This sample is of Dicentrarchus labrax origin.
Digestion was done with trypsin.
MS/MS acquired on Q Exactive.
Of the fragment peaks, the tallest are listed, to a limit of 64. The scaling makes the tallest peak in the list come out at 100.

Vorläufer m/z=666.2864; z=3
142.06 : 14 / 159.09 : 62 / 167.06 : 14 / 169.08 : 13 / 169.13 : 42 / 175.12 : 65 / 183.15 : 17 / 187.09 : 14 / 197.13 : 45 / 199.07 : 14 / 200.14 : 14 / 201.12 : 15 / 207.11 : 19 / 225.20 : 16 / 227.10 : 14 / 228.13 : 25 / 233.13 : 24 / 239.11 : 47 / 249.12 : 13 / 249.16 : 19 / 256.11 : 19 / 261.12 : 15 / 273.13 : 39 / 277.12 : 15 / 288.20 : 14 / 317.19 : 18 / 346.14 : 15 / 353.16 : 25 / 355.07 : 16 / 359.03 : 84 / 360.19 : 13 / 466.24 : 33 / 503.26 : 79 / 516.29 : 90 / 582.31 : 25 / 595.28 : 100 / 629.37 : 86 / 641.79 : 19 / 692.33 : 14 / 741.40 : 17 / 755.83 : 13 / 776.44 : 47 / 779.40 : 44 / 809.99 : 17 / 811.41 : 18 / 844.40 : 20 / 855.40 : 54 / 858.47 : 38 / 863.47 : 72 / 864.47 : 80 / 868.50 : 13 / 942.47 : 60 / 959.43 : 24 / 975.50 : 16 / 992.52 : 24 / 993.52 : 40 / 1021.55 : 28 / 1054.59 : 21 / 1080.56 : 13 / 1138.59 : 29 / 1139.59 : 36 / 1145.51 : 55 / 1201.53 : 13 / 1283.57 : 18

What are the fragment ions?
175.12 y1 | 288.20 y2 | 582.31 y4 | 844.40 y6 | 959.43 y7 | 1145.51 y8 | 641.79 y9²⁺ | 755.83 y11²⁺ | 273.13 a2 | 159.09 imm. W

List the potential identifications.
NWGEPMHWDFDMYIR
Probability: 99%
Other contenders: none